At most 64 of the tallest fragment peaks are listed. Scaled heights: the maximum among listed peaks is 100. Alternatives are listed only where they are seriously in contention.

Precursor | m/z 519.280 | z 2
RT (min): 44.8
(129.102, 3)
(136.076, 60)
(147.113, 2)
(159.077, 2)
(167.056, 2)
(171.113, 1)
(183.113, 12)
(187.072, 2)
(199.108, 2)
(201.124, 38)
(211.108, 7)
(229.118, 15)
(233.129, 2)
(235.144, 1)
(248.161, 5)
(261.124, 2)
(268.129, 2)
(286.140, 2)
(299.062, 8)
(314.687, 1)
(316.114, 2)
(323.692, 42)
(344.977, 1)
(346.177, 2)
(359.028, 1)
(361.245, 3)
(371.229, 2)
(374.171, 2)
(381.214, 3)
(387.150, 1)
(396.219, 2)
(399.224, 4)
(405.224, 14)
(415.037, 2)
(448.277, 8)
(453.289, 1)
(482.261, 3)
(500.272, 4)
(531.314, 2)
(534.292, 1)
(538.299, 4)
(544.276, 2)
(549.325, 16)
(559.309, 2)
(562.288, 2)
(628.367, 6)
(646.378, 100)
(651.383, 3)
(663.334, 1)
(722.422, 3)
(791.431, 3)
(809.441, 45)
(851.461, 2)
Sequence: EVYPTSLTK - near certain
Modified residues: none
Share of listed intensity explained: 86%
Backbone bonds with an ion: 7 of 8
Measured neutral mass: 1036.545 Da
Peak annotations: {"y1-H2O": 129.102, "immonium Y": 136.076, "y1": 147.113, "int PT-CO": 171.113, "int PT": 199.108, "a2": 201.124, "b2-H2O": 211.108, "b2": 229.118, "int YP-CO": 233.129, "y2": 248.161, "int YP": 261.124, "int PTS-H2O": 268.129, "int PTS": 286.140, "y6-H2O++": 314.687, "y6++": 323.692, "y3": 361.245, "b3-H2O": 374.171, "y7-H2O++": 396.219, "int PTSL": 399.224, "y7++": 405.224, "y4": 448.277, "int PTSLT": 500.272, "y5-H2O": 531.314, "y5": 549.325, "y6-H2O": 628.367, "y6": 646.378, "y7-H2O": 791.431, "y7": 809.441}

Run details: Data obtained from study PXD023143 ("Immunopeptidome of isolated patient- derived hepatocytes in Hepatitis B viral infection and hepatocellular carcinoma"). The origin of the sample is Homo sapiens. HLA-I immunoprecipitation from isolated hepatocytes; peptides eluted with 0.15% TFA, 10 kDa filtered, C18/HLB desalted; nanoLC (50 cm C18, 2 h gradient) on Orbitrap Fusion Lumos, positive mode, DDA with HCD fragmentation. Sample details: extract: HLA-I bound peptides (immunoprecipitation). The peptides were not produced by a protease digestion step. The fragmentation method was HCD, and the measurements were made on Orbitrap Fusion Lumos.